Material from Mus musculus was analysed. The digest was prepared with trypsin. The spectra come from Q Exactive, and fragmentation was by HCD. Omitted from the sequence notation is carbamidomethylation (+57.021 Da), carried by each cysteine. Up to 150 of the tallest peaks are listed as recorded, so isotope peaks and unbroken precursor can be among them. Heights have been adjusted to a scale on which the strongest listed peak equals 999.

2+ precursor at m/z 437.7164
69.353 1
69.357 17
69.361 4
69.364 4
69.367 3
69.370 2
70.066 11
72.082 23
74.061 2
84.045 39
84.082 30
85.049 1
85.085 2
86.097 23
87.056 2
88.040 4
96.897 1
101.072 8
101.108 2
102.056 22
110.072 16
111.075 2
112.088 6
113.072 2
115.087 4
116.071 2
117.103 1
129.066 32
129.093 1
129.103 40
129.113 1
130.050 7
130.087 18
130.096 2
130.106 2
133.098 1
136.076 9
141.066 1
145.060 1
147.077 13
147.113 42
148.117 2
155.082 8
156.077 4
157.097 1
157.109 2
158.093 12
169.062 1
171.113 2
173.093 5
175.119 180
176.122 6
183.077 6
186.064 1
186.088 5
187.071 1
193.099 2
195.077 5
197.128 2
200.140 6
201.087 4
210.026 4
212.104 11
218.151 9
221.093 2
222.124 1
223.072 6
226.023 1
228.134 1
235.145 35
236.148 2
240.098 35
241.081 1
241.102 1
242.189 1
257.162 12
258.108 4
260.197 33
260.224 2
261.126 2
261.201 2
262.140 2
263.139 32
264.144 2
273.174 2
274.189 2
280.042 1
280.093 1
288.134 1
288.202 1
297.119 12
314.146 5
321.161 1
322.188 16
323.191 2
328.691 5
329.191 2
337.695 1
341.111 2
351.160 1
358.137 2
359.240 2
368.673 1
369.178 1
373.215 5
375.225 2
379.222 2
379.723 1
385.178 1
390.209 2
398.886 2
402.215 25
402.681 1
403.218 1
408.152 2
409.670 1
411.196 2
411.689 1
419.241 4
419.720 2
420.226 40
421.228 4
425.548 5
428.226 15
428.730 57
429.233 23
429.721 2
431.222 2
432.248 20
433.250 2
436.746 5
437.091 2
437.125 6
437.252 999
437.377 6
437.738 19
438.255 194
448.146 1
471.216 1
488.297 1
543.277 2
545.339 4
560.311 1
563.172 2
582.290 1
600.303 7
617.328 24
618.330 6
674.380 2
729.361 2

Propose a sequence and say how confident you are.
EQGQGDLK
Chance of being right: 99%
Other contenders: nothing close

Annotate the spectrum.
  84.05 immonium E-H2O
  84.08 immonium K-NH3
  85.05 immonium E-H2O M+1
  85.09 immonium K-NH3 M+1
  86.10 immonium L/I
  88.04 immonium D
  101.07 immonium Q
  101.11 immonium K
  102.06 a1
  129.10 y1-H2O
  130.09 y1-NH3
  147.11 y1
  148.12 y1 M+1
  240.10 b2-H2O
  241.08 b2-NH3
  241.10 b2-H2O M+1
  242.19 y2-H2O
  258.11 b2
  260.20 y2
  261.20 y2 M+1
  297.12 b3-H2O
  314.15 int(QGQ)
  358.14 int(GQGD)
  375.23 y3
  432.25 y4
  433.25 y4 M+1
  543.28 y5-NH3
  600.30 y6-NH3
  617.33 y6
  618.33 y6 M+1

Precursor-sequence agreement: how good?
Calculated m/z 437.7169 implies an error of -1.1 ppm.

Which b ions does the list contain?
b2.

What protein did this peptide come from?
Signal recognition particle subunit SRP72 (Srp72, F8VQC1), residues 545 to 552.

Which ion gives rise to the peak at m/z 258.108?
m/z: 258.108 | Ion: b2 | Description: the first 2 residues (EQ), charge 1+